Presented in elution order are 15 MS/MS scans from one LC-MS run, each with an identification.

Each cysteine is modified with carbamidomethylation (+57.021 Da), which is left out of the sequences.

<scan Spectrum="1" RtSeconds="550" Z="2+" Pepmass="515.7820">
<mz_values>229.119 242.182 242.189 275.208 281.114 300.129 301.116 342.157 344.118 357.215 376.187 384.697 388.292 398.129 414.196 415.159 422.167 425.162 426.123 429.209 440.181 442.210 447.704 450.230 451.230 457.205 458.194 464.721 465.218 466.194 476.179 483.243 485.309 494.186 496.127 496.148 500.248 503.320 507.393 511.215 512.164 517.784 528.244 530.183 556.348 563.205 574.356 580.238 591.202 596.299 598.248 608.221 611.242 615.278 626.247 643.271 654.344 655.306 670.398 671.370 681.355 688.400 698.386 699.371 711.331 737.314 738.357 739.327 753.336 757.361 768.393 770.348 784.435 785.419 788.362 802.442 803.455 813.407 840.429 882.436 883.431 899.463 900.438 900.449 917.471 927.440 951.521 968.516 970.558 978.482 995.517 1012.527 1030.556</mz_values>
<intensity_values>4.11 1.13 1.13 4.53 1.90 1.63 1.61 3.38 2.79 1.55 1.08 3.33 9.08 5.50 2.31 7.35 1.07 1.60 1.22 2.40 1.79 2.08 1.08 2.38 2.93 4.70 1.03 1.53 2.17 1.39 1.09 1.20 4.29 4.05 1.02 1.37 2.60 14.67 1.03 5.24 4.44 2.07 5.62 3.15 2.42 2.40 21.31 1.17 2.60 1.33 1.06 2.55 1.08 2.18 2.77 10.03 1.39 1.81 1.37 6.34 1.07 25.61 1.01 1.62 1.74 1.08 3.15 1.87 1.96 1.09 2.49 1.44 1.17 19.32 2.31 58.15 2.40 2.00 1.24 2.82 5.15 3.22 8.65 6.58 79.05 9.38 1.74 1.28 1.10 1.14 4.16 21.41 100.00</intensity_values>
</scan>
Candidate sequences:
#1 LDNNADLKK [99%]
Share of listed intensity explained: 74%; Bonds covered: 7 of 8; Precursor neutral mass: 1029.549 Da
Identified fragments:
ion	m/z
y2	275.208
y3	388.292
y4	503.320
y5	574.356
y6	688.400
y7	802.442
y8	917.471
b2	229.119
b4	457.205
b5	528.244
b6	643.271
y4-H2O	485.309
y5-H2O	556.348
y6-H2O	670.398
y6-NH3	671.370
y7-H2O	784.435
y7-NH3	785.419
y8-H2O	899.463
y8-NH3	900.438
y8-H2O 2+	450.230
b4-NH3	440.181
b5-NH3	511.215
b6-NH3	626.247
b7-NH3	739.327
a4	429.209
a5	500.248
a6	615.278
precursor	1030.556
internal-LK	242.189
internal-NNA	300.129
internal-NAD	301.116
internal-DNN	344.118
internal-DLK	357.215
internal-NADL	414.196
internal-DNNA	415.159

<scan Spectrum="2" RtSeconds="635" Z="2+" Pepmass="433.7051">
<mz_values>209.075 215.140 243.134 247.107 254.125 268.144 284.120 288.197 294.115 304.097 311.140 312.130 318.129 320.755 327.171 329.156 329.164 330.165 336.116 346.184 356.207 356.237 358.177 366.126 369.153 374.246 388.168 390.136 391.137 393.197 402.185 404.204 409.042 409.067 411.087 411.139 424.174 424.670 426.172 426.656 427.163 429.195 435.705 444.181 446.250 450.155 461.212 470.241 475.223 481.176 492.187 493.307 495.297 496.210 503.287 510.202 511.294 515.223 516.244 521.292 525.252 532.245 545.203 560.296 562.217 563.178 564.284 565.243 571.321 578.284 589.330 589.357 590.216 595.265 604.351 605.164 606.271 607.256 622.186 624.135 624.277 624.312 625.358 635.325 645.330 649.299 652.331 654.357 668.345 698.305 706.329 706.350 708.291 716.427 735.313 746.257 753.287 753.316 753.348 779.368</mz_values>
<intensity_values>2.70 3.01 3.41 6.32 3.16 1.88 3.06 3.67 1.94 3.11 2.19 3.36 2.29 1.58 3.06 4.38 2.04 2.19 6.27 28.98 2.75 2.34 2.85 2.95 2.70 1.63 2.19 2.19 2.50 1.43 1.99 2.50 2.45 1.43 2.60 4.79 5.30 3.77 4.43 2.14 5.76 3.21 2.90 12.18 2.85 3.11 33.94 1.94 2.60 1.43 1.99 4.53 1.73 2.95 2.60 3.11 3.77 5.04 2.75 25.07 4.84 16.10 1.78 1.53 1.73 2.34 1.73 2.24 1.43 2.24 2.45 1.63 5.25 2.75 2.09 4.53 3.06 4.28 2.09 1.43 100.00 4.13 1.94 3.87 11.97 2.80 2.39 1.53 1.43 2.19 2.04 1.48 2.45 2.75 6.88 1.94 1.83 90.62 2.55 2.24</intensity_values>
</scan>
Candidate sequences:
#1 IEYDGNR [99%]
Share of listed intensity explained: 50%; Bonds covered: 4 of 6; Precursor neutral mass: 865.396 Da
Identified fragments:
ion	m/z
y3	346.184
y4	461.212
y5	624.277
y6	753.316
b2	243.134
y3-NH3	329.156
y4-NH3	444.181
y5-H2O	606.271
y5-NH3	607.256
y6-H2O	735.313
a2	215.140
Probably co-isolated: IRNHMLGENGR, 3+, precursor 432.89. Ions: y4 475.223, b4 521.292, y5 532.245, y6 645.330, b5 652.331

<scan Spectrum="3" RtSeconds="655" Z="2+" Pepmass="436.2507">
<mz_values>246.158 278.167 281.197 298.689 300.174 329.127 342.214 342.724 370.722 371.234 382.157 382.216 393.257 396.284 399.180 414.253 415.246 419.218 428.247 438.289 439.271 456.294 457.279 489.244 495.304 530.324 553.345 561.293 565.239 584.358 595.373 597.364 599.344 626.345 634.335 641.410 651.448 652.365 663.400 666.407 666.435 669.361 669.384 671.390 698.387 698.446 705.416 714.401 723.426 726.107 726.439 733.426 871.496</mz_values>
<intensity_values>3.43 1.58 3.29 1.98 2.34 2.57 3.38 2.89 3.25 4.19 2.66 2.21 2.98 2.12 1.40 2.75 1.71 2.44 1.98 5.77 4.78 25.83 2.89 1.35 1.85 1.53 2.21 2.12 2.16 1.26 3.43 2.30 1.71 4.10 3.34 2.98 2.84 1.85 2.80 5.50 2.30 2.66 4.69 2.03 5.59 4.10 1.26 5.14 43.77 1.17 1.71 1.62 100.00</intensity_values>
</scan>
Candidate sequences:
#1 MGARPLAR [85%]
#2 something unlisted [15%]
Share of listed intensity explained: 64%; Bonds covered: 3 of 7; Precursor neutral mass: 870.487 Da
Identified fragments:
ion	m/z
y2	246.158
y4	456.294
y6 2+	342.214
b6	626.345
y4-NH3	439.271
y5-NH3	595.373
y6-NH3	666.407
y7-NH3	723.426
b4-NH3	399.180
precursor	871.496

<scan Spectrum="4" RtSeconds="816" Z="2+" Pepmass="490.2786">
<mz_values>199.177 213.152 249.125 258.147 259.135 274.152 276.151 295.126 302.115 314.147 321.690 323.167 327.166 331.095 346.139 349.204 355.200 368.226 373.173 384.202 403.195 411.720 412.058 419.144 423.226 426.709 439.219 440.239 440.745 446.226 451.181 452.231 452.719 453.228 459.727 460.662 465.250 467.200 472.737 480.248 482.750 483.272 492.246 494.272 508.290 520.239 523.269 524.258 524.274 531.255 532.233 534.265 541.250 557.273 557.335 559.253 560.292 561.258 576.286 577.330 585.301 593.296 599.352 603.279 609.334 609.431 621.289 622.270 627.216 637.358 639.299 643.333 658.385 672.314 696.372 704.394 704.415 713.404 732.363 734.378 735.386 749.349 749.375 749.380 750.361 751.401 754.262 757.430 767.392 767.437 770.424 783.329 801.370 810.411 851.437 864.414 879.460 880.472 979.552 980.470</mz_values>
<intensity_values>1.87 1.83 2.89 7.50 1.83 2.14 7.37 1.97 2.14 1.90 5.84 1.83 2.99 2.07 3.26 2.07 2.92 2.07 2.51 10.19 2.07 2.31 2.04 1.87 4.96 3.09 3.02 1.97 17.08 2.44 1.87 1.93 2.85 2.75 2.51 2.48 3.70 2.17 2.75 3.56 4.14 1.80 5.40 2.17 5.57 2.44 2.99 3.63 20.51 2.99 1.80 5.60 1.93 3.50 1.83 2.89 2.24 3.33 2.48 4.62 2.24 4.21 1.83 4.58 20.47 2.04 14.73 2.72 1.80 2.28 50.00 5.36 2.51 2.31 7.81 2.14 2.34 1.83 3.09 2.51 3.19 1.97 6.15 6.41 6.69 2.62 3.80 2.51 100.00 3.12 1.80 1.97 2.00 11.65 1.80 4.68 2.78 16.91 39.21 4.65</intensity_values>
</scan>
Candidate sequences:
#1 VIKDTFEK [99%]
Share of listed intensity explained: 55%; Bonds covered: 6 of 7; Precursor neutral mass: 978.543 Da
Identified fragments:
ion	m/z
y2	276.151
y3	423.226
y4	524.274
y5	639.299
y6	767.392
y6 2+	384.202
y7	880.472
y7 2+	440.745
b5	557.335
b6	704.394
y2-H2O	258.147
y5-H2O	621.289
y5-NH3	622.270
y6-H2O	749.380
y6-NH3	750.361
precursor	979.552
internal-TF	249.125
internal-KDTF	492.246

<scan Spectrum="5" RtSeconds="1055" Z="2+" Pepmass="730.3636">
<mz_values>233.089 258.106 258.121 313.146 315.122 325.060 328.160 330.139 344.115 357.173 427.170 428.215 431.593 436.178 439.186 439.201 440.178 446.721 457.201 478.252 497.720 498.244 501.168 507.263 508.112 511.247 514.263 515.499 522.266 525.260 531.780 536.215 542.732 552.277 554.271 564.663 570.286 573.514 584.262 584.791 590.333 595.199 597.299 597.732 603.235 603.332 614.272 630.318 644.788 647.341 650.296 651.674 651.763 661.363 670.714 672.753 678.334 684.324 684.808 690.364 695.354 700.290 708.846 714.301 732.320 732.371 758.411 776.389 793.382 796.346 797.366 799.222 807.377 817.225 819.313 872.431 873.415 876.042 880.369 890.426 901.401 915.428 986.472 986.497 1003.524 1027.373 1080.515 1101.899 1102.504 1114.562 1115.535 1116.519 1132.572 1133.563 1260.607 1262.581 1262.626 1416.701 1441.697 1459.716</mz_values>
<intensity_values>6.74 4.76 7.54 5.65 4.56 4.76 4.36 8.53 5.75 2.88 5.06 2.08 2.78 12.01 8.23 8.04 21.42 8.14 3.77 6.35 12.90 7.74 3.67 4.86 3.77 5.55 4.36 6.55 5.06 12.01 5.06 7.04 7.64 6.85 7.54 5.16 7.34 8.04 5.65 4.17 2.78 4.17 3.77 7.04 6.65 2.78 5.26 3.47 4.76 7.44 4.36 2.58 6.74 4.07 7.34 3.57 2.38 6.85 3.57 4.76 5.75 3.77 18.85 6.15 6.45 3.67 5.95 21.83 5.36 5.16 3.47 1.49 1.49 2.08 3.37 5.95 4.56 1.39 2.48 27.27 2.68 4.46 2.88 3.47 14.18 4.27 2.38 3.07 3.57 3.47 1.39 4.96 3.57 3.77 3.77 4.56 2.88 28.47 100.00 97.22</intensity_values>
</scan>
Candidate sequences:
#1 QAGAEINETNSGLR [90%]
Share of listed intensity explained: 22%; Bonds covered: 6 of 13; Precursor neutral mass: 1458.713 Da
Identified fragments:
ion	m/z
y6	647.341
y7	776.389
y8	890.426
y9	1003.524
y10	1132.572
y12	1260.607
b4	328.160
b5	457.201
b6	570.286
b7	684.324
y6-NH3	630.318
y8-H2O	872.431
y8-NH3	873.415
y9-NH3	986.497
y10-H2O	1114.562
y10-NH3	1115.535
b5-H2O	439.201
b5-NH3	440.178
b6-H2O	552.277
b8-NH3	796.346
internal-GAE	258.106
internal-EIN	357.173
internal-AEIN	428.215

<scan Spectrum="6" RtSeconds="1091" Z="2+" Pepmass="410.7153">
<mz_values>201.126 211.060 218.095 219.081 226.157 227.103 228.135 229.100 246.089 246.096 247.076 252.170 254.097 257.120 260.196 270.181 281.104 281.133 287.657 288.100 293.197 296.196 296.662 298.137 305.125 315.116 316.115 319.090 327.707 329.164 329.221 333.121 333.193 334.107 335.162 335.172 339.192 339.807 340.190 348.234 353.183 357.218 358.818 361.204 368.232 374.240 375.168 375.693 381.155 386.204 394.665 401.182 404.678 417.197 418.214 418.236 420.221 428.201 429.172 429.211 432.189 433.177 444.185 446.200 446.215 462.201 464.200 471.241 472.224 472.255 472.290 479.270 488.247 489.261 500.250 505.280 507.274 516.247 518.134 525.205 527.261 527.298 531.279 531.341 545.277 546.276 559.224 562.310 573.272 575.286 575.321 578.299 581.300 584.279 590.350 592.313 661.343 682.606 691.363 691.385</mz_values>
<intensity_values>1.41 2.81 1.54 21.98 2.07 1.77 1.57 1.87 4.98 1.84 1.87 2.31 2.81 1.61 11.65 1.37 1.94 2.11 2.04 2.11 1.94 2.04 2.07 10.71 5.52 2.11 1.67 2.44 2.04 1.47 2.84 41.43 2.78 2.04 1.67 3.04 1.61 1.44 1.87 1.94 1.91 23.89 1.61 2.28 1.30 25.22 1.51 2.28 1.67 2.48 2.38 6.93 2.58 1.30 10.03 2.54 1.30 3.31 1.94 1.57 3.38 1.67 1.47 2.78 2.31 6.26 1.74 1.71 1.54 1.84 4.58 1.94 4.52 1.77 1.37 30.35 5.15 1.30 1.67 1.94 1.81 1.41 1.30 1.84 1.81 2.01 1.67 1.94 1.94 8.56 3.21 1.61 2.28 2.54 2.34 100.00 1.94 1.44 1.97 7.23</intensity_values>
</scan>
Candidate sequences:
#1 EVSMNIK [99%]
Share of listed intensity explained: 56%; Bonds covered: 5 of 6; Precursor neutral mass: 819.416 Da
Identified fragments:
ion	m/z
y2	260.196
y3	374.240
y4	505.280
y5	592.313
y5 2+	296.662
y6	691.385
y5-NH3	575.286
y5-H2O 2+	287.657
b3-H2O	298.137
a2	201.126
internal-MN-CO	218.095
internal-SM	219.081
internal-NI	228.135
internal-MN	246.089
internal-SMN	333.121
internal-VSMN	432.189

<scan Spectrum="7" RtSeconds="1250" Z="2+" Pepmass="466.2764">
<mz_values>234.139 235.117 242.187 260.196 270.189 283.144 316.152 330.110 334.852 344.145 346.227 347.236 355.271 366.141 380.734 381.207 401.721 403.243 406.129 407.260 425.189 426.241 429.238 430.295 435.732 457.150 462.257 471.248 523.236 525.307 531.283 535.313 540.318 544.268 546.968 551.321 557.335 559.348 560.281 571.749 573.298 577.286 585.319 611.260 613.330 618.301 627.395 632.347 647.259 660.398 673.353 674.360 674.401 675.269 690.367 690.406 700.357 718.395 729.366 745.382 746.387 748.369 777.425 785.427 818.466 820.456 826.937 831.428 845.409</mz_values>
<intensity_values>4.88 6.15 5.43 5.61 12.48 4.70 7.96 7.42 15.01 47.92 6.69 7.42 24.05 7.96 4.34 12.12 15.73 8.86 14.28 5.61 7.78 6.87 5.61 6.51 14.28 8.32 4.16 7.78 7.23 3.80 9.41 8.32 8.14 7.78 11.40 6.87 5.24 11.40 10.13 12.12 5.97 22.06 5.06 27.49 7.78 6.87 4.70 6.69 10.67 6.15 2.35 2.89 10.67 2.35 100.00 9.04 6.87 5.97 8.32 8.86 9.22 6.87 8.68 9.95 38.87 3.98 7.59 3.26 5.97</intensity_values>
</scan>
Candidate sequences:
#1 LKLDDISK [99%]
Share of listed intensity explained: 37%; Bonds covered: 6 of 7; Precursor neutral mass: 930.538 Da
Identified fragments:
ion	m/z
y3	347.236
y4	462.257
y5	577.286
y6	690.367
y7	818.466
b2	242.187
b3	355.271
b5	585.319
b7	785.427
y6-NH3	673.353
internal-DIS	316.152
internal-LDD	344.145

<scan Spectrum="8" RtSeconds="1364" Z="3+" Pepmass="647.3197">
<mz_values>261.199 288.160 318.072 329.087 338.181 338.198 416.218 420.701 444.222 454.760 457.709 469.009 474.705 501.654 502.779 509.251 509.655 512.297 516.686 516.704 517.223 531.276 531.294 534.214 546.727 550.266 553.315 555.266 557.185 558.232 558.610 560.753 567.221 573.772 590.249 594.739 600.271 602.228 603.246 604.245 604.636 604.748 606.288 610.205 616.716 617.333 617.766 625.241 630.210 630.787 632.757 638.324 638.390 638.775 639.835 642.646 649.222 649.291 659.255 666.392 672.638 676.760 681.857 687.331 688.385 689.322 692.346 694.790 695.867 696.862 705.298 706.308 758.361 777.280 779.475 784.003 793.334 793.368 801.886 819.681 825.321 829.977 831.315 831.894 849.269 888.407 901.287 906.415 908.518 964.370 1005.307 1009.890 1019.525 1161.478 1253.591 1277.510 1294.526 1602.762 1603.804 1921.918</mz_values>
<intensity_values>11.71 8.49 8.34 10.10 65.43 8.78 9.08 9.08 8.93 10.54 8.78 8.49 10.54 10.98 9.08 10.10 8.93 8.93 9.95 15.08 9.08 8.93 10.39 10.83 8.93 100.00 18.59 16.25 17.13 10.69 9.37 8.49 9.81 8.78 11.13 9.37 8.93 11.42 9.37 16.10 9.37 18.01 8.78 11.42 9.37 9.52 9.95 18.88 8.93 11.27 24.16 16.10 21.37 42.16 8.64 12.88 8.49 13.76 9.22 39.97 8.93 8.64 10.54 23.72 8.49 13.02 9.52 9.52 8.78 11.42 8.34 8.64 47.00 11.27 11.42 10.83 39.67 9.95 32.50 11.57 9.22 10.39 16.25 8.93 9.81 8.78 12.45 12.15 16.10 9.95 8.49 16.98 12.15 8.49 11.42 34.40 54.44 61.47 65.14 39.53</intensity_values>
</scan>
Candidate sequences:
#1 ERAPVIIENCAHPDYR [99%]
Share of listed intensity explained: 28%; Bonds covered: 8 of 15; Precursor neutral mass: 1938.937 Da
Identified fragments:
ion	m/z
y2	338.181
y4	550.266
y5	687.331
y6	758.361
y9	1161.478
b5	553.315
b6	666.392
b7	779.475
b8	908.518
b8 2+	454.760
b14	1602.762
b14 2+	801.886
b9-H2O 2+	502.779
b14-NH3 2+	793.368

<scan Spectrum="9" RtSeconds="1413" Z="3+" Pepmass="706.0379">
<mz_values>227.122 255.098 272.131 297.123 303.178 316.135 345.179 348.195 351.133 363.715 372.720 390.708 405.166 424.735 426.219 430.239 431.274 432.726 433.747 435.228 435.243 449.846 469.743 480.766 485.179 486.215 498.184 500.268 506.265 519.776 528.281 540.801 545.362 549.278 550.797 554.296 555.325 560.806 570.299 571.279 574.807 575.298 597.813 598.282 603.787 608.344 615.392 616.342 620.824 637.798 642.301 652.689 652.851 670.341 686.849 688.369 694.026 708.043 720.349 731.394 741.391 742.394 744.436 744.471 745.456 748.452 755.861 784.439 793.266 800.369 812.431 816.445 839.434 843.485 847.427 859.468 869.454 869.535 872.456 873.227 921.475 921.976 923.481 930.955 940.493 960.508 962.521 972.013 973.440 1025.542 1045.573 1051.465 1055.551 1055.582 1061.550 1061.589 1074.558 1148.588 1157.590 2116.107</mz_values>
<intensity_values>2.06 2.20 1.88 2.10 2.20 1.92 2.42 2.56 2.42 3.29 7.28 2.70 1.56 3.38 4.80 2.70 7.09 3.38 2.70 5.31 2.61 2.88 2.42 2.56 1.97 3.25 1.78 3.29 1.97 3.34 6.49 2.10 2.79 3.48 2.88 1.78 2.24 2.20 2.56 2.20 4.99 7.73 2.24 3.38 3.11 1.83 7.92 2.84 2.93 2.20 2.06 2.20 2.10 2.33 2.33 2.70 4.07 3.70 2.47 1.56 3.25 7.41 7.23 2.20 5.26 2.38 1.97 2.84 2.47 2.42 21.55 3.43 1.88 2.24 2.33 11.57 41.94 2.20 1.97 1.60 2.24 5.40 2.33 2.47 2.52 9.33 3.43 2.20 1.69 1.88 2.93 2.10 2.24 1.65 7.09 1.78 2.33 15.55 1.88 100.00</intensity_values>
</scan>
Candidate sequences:
#1 VRADLDAAGVSTTDEAIRQK [99%]
Share of listed intensity explained: 63%; Bonds covered: 14 of 19; Precursor neutral mass: 2115.092 Da
Identified fragments:
ion	m/z
y3	431.274
y5	615.392
y6	744.436
y6 2+	372.720
y7	859.468
y7 2+	430.239
y8	960.508
y8 2+	480.766
y9	1061.550
y10	1148.588
y10 2+	574.807
y12 2+	652.851
y13 2+	688.369
y18 2+	930.955
b5	555.325
b6	670.341
b7	741.391
b8	812.431
b9	869.454
b9 2+	435.228
b11	1055.551
b11 2+	528.281
b14 2+	686.849
b18 2+	921.475
y6-H2O 2+	363.715
y18-H2O 2+	921.976
b9-H2O 2+	426.219
b12-NH3 2+	570.299
b13-NH3 2+	620.824
a8	784.439
precursor	2116.107
internal-GVST	345.179
internal-STTD	405.166

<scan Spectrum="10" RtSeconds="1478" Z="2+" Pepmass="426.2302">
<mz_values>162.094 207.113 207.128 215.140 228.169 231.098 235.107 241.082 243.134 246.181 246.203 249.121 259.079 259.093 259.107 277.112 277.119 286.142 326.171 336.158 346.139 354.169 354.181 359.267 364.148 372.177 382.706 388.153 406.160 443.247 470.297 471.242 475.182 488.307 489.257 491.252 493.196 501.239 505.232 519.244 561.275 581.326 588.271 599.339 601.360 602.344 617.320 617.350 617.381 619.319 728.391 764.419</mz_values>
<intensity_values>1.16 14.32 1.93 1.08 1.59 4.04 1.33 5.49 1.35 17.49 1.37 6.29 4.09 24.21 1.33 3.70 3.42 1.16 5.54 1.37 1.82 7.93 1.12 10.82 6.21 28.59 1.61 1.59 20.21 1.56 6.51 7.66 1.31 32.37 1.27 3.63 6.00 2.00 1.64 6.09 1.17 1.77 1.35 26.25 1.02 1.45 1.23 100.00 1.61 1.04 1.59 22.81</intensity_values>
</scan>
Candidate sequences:
#1 SFEEIVK [99%]
Share of listed intensity explained: 88%; Bonds covered: 5 of 6; Precursor neutral mass: 850.446 Da
Identified fragments:
ion	m/z
y2	246.181
y3	359.267
y4	488.307
y5	617.350
y6	764.419
b2	235.107
b3	364.148
b4	493.196
y2-H2O	228.169
y4-H2O	470.297
y5-H2O	599.339
b3-H2O	346.139
b4-H2O	475.182
b5-H2O	588.271
a2	207.113
a3	336.158
internal-EI-CO	215.140
internal-EE-CO	231.098
internal-EE-H2O	241.082
internal-EI	243.134
internal-FE-CO	249.121
internal-EE	259.093
internal-FE-H2O	259.107
internal-FE	277.119
internal-EEI	372.177
internal-FEE-H2O	388.153
internal-FEE	406.160
internal-EEIV	471.242
internal-FEEI	519.244

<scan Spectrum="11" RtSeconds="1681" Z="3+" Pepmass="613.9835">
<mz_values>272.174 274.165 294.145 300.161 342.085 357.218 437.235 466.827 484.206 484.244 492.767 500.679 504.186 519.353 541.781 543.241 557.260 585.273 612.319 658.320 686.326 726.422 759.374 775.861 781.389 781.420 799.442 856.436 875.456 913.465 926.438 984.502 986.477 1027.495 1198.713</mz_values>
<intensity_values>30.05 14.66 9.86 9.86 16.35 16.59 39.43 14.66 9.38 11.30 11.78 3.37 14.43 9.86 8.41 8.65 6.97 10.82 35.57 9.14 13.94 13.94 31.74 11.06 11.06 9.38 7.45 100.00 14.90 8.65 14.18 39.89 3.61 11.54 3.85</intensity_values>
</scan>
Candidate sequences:
#1 AKVEEELGQPFPQDPR [90%]
Share of listed intensity explained: 46%; Bonds covered: 6 of 15; Precursor neutral mass: 1838.929 Da
Identified fragments:
ion	m/z
y2	272.174
y5	612.319
y6	759.374
b6	686.326
b8	856.436
b9	984.502
b7-H2O	781.420
b9-NH3 2+	484.244

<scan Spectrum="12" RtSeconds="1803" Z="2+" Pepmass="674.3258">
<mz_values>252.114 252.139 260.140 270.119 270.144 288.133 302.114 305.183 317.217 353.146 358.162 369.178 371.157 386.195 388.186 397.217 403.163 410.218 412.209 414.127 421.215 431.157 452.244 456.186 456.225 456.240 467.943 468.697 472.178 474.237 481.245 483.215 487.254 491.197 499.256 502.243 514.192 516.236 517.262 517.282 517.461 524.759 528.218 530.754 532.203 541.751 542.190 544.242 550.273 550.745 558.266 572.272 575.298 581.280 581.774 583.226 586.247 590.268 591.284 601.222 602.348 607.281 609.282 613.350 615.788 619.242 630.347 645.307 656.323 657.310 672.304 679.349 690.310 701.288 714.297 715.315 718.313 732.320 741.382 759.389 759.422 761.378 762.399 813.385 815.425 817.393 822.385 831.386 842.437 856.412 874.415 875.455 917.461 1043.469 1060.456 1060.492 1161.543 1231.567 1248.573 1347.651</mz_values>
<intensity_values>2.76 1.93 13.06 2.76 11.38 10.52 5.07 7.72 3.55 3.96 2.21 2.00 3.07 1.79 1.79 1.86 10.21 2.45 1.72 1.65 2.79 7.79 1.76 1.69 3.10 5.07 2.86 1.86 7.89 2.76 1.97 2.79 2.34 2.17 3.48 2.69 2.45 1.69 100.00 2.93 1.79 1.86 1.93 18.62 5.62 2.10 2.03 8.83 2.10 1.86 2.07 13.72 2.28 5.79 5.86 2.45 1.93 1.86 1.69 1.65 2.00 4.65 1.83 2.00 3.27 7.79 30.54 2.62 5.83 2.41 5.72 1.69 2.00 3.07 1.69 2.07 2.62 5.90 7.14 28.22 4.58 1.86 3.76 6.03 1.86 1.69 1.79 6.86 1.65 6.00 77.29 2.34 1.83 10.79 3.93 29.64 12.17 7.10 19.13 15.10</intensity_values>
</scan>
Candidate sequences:
#1 VSTWDEIPDSAK [99%]
Share of listed intensity explained: 72%; Bonds covered: 8 of 11; Precursor neutral mass: 1346.637 Da
Identified fragments:
ion	m/z
y3	305.183
y5	517.262
y6	630.347
y7	759.389
y8	874.415
y9	1060.492
y9 2+	530.754
y10	1161.543
y10 2+	581.280
y11	1248.573
b4	474.237
b6	718.313
b7	831.386
b9	1043.469
y5-H2O	499.256
y7-H2O	741.382
y8-H2O	856.412
y10-H2O 2+	572.272
y11-H2O 2+	615.788
b3-H2O	270.144
b4-H2O	456.225
b7-H2O	813.385
a6	690.310
precursor	1347.651
internal-TW-CO	260.140
internal-TW	288.133
internal-WD	302.114
internal-DEI	358.162
internal-PDSA	371.157
internal-TWD	403.163
internal-WDE	431.157
internal-TWDE	532.203
internal-WDEI	544.242

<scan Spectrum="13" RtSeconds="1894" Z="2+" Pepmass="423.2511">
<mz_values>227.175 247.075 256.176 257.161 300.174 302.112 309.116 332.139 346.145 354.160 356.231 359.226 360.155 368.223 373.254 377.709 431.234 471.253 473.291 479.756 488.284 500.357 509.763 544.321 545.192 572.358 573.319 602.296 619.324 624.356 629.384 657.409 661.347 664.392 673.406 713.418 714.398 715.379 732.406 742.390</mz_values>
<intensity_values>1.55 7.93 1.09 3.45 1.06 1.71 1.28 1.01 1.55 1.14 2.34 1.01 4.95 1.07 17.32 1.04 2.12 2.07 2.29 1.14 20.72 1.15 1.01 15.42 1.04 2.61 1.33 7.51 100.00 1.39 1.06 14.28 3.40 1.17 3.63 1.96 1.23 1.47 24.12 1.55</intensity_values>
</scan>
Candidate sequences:
#1 LIMDVVR [99%]
Share of listed intensity explained: 73%; Bonds covered: 4 of 6; Precursor neutral mass: 844.488 Da
Identified fragments:
ion	m/z
y3	373.254
y4	488.284
y5	619.324
y6	732.406
b2	227.175
y2-H2O	256.176
y2-NH3	257.161
y3-NH3	356.231
y4-NH3	471.253
y5-NH3	602.296
y6-H2O	714.398
y6-NH3	715.379
internal-MD	247.075
internal-MDV	346.145

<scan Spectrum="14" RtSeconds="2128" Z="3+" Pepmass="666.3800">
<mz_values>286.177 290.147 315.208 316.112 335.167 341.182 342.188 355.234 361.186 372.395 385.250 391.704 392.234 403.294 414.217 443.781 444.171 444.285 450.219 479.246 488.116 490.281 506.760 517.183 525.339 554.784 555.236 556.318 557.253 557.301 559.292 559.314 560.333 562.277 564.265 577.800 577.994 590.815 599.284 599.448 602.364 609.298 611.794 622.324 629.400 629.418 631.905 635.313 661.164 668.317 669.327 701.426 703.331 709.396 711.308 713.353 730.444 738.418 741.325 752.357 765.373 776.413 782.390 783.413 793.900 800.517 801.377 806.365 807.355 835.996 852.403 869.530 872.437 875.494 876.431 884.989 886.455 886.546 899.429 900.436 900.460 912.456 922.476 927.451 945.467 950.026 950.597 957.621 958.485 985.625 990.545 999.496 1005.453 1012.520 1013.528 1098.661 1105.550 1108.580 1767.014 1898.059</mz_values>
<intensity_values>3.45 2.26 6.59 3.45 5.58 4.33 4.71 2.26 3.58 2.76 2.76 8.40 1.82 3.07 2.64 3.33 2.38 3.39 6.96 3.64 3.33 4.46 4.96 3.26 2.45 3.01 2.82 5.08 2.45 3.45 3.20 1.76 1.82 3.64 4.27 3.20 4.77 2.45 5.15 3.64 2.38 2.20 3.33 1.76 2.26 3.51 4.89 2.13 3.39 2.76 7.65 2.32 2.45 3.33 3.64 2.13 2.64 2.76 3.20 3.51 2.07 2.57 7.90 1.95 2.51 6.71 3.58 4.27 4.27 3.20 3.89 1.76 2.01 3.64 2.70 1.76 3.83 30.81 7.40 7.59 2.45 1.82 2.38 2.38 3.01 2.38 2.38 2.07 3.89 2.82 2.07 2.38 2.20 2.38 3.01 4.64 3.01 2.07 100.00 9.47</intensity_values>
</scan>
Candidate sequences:
#1 VMPKDEQALVSGINIVKR [90%]
Share of listed intensity explained: 46%; Bonds covered: 6 of 17; Precursor neutral mass: 1996.118 Da
Identified fragments:
ion	m/z
y5	629.418
y5 2+	315.208
y8	886.546
y8 2+	443.781
y9	985.625
y16	1767.014
y17	1898.059
b8	899.429
b8 2+	450.219
b9	1012.520
b9 2+	506.760
y3-NH3	385.250
y8-NH3	869.530
y16-NH3 2+	875.494
b11-H2O 2+	590.815
internal-PKD	341.182
internal-DEQA	444.171
internal-PKDEQA	669.327
y8 2+ iso1	444.285
b8 iso1	900.436
b9 iso1	1013.528

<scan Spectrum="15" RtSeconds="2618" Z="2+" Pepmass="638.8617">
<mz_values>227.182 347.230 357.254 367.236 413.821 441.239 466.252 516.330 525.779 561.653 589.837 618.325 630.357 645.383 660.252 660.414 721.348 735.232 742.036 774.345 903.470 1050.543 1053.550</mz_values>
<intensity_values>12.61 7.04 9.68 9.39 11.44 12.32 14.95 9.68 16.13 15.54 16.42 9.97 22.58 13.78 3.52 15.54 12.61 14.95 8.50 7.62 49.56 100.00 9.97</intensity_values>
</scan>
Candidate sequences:
#1 LIFEDQLASLK [90%]
Share of listed intensity explained: 51%; Bonds covered: 4 of 10; Precursor neutral mass: 1275.709 Da
Identified fragments:
ion	m/z
y3	347.230
y8	903.470
y9	1050.543
y9 2+	525.779
b5	618.325
precursor-NH3 2+	630.357

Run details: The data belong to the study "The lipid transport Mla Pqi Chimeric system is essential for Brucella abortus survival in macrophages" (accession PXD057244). Organism of origin: Brucella abortus. The sample: material: cell lysate; extract: Strep-tag affinity pull-down of MpcA (MagStrep XT beads). Digestion: trypsin. The measurements were made on timsTOF Pro.